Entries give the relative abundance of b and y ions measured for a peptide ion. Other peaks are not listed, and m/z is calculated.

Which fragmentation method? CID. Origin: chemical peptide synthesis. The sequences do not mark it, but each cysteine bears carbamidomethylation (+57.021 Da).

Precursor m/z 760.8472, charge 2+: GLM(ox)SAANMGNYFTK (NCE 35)
248.160	5	y2
318.148	3	b3
395.229	24	y3
405.180	4	b4
430.702	3	y7++
476.217	18	b5
487.724	2	y8++
547.254	16	b6
558.292	25	y4
602.277	2	y11++
661.297	13	b7
672.335	10	y5
675.794	42	y12++
729.357	100	y6
732.336	7	y13++
792.338	31	b8
849.359	5	b9
860.397	32	y7
963.402	6	b10
974.440	61	y8
1045.477	87	y9
1116.514	11	y10
1126.466	17	b11
1203.546	20	y11
1273.534	12	b12
1374.582	8	b13

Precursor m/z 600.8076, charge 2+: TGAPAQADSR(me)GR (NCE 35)
230.114	4	b3
232.140	7	y2
338.180	1	y6++
398.203	5	b5
402.257	3	y3
437.728	4	y8++
485.241	2	b10++
486.254	53	y9++
489.289	100	y4
513.752	1	b11++
521.773	16	y10++
526.262	6	b6
550.284	8	y11++
675.353	4	y6
712.326	44	b8
803.412	3	y7
874.449	1	y8
969.475	3	b10
971.502	1	y9
1026.496	4	b11

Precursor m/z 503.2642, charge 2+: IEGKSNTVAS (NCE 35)
177.087	17	y2
243.134	30	b2
258.145	1	b5++
276.155	2	y3
300.155	1	b3
315.166	6	b6++
365.690	1	b7++
377.203	2	y4
415.224	33	b8++
428.250	14	b4
446.722	4	y9++
450.743	100	b9++
491.246	2	y5
515.282	2	b5
578.278	1	y6
629.325	4	b6
706.373	1	y7
730.373	11	b7
763.394	76	y8
829.441	81	b8
892.437	10	y9
900.479	6	b9

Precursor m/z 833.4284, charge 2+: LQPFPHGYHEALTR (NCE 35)
460.288	2	y4
486.271	1	b4
542.270	2	y9++
590.797	22	y10++
664.331	1	y11++
712.857	100	y12++
720.383	1	b6
726.389	2	y6
889.453	1	y7
946.474	5	y8
1083.533	2	y9
1180.586	19	y10
1206.569	1	b10
1424.707	8	y12

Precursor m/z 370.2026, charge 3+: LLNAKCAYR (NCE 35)
227.175	10	b2
285.129	1	y4++
349.176	2	y5++
384.695	3	y6++
441.716	100	y7++
498.258	13	y8++
569.250	2	y4

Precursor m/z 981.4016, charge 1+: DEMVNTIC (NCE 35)
376.117	4	b3
475.186	5	b4
507.223	12	y4
589.229	6	b5
606.292	4	y5
690.276	24	b6
737.332	6	y6
803.360	100	b7
866.375	8	y7

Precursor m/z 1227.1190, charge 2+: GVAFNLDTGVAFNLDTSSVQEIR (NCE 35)
417.246	4	y3
545.304	16	y4
602.330	3	b6
644.373	6	y5
717.357	4	b7
731.405	18	y6
818.404	29	b8
875.426	3	b9
919.484	30	y8
974.494	18	b10
983.000	2	y18++
1034.511	41	y9
1040.021	4	y19++
1045.531	12	b11
1113.556	7	y20++
1147.595	21	y10
1149.074	11	y21++
1192.600	15	b12
1198.608	2	y22++
1261.638	55	y11
1306.643	7	b13
1408.707	55	y12
1419.727	13	b14
1479.744	100	y13
1534.754	11	b15
1578.812	11	y14
1635.801	29	b16
1722.833	3	b17
1736.881	20	y16
1809.865	2	b18
1851.908	17	y17
1908.934	4	b19
1964.992	4	y18

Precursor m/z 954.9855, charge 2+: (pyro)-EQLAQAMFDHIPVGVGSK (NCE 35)
291.166	5	y3
353.182	16	b3
390.235	3	y4
424.219	12	b4
447.256	15	y5
546.325	3	y6
552.278	6	b5
578.311	1	y11++
623.315	42	b6
643.377	100	y7
679.350	6	y13++
743.380	4	y14++
754.355	5	b7
756.461	15	y8
778.898	10	y15++
835.440	6	y16++
893.520	17	y9
901.424	2	b8
1008.547	13	y10
1153.510	36	b10
1155.616	27	y11
1266.594	59	b11
1286.656	18	y12
1357.693	16	y13
1363.646	1	b12
1462.715	10	b13
1485.752	2	y14
1519.736	2	b14
1618.805	9	b15
1675.826	1	b16
1762.858	1	b17

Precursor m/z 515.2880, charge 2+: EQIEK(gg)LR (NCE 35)
175.119	43	y1
258.108	27	b2
288.203	72	y2
330.195	3	y4++
371.193	13	b3
386.737	46	y5++
428.232	5	b6++
450.767	16	y6++
500.235	16	b4
530.341	58	y3
659.383	100	y4
742.373	3	b5
772.468	74	y5
855.457	14	b6
900.526	3	y6